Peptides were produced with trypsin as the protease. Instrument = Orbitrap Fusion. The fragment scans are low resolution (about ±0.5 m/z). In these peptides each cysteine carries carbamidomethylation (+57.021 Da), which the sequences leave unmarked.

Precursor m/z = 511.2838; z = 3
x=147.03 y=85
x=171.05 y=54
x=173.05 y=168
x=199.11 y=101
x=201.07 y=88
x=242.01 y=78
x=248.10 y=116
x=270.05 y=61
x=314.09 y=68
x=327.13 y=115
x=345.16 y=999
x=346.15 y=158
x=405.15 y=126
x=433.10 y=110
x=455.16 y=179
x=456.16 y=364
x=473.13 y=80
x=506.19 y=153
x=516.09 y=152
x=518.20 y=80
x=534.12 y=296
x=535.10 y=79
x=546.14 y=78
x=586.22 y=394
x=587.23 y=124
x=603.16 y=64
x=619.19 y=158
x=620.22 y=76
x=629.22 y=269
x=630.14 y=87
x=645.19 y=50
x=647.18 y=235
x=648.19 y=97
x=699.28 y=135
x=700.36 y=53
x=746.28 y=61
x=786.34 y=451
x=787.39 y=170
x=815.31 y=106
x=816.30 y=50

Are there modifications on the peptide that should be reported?
Modifications to report: none.

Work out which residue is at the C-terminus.
Residue: lysine (K).

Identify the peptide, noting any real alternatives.
TPDGYLVSLLQPTK 0.99

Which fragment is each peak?
147.03,y1
171.05,a2
173.05,y3 2+
199.11,b2
248.10,y2
314.09,b3
327.13,y3-H2O
345.16,y3
455.16,y4-H2O
456.16,y4-NH3
473.13,y4
516.09,b5-H2O
534.12,b5
535.10,b5 13C
586.22,y5
587.23,y5 13C
619.19,a6
629.22,b6-H2O
630.14,b6-H2O 13C
647.18,b6
648.19,b6 13C
699.28,y6
700.36,y6 13C
746.28,b7
786.34,y7
787.39,y7 13C
815.31,b8-H2O
816.30,b8-H2O 13C

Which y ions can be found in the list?
y1, y2, y3, y4, y5, y6 and y7.

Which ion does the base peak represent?
Ion y3 is the peak at m/z 345.16: the last 3 residues (PTK), charge 1+.

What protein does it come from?
Glyoxalase/bleomycin resistance protein/dioxygenase (Tery_0420, Q119E2), residues 101 to 114.

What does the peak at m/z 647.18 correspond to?
m/z 647.18 is due to b6, that is, the first 6 residues (TPDGYL), charge 1+.